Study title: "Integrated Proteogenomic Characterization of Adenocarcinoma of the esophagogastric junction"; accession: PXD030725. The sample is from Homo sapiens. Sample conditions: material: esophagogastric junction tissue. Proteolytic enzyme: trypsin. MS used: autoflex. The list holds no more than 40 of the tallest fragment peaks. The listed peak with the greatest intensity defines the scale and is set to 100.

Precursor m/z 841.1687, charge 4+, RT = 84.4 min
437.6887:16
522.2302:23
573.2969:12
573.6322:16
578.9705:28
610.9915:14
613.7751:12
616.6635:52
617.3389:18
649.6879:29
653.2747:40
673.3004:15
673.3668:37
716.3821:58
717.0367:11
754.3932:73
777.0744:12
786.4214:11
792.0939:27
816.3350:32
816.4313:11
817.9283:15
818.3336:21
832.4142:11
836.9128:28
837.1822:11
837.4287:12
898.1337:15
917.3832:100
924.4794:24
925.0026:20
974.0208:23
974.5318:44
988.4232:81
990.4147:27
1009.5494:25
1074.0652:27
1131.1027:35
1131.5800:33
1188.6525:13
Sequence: HDLINQLQHNHALVTLVAENLATYMESMR (prob. 0.90)
Precursor error: -7.4 ppm
Explained intensity: 69%
Bond coverage: 12 of 28
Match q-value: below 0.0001
Protein match: Ubiquitin carboxyl-terminal hydrolase 9X (USP9X, Q93008)
Position in protein: 600-628
Residues whose order the peaks leave open: H1-N10, H11-T15, E26-R29
Assignments: 917.3832 = y(7) | 988.4232 = y(8) | 754.3932 = b(20)^3+ | 716.3821 = b(19)^3+ | 616.6635 = b(16)^3+ | 653.2747 = y(5) | 673.3668 = b(18)^3+ | 1131.1027 = b(20)^2+ | 816.3350 = y(6) | 649.6879 = b(17)^3+ | 836.9128 = precursor-NH3^4+ | 578.9705 = b(15)^3+ | 1074.0652 = b(19)^2+ | 792.0939 = b(21)^3+ | 1009.5494 = b(18)^2+ | 924.4794 = b(16)^2+ | 974.0208 = b(17)^2+ | 522.2302 = y(4) | 717.0367 = y(19)^3+ | 816.4313 = b(7)-H2O